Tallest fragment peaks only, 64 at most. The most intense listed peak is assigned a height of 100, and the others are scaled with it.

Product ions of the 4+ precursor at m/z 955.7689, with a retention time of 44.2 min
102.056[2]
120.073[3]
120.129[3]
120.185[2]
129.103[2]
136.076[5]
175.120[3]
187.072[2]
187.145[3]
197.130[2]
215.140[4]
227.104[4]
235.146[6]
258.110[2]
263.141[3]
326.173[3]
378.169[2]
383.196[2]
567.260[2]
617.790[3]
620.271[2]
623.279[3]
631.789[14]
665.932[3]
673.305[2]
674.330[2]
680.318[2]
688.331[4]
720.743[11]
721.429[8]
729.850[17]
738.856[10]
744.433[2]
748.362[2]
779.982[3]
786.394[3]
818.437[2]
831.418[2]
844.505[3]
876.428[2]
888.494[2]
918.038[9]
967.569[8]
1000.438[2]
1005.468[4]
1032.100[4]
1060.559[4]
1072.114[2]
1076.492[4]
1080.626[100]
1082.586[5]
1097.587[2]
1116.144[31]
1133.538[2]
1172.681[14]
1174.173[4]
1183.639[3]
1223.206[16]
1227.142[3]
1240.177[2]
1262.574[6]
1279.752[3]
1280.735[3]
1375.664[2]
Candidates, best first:
  VYDQNKQEAGEITLAPEVFEVEVRPEILHLVVR [very high, 99%]
Modified residues: none
Chemical formula: C172H275N45O53
Theoretical neutral mass: 3819.0207 Da
Matched intensity: 86%
Cleavages seen: 20 of 32
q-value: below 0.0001
Protein: Large ribosomal subunit protein uL4 (rplD, Q72CH9)
Organism: Nitratidesulfovibrio vulgaris
Identified fragments:
102.056  Imm-E
136.076  Imm-Y
175.120  y1
187.072  int. GE
187.145  int. IT-28
197.130  int. IT-18
215.140  int. IT
227.104  int. PE
235.146  a2
258.110  int. QE
263.141  b2
326.173  int. PEV
378.169  b3
567.260  b10^2
620.271  b5
623.279  b11-17^2
631.789  b11^2
665.932  y11^2
688.331  b12^2
720.743  y18^3
721.429  y12-18^2
729.850  b13-18^2
738.856  b13^2
744.433  y19^3
748.362  b6
779.982  y13^2
786.394  b14-18^2
844.505  y14^2
876.428  b7
918.038  y15^2
967.569  y16^2
1005.468  b8
1032.100  y17^2
1072.114  y18-17^2
1076.492  b9
1080.626  y18^2
1116.144  y19^2
1133.538  b10
1172.681  y20^2
1223.206  y21^2
1262.574  b11
1279.752  y22^2
1375.664  b12

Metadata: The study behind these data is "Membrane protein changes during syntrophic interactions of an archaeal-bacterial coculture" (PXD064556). The study covers Nitratidesulfovibrio vulgaris str. Hildenborough and Methanococcus maripaludis S2. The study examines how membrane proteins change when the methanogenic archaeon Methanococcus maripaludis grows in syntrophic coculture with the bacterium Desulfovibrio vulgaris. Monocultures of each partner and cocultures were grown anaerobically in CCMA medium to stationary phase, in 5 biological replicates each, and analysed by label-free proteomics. The sample: material: whole cells; medium: CCMA medium, anaerobic, 37 °C; time: stationary phase. Digestion was done with trypsin. MS instrument: Orbitrap Exploris 480 | fragmentation: HCD.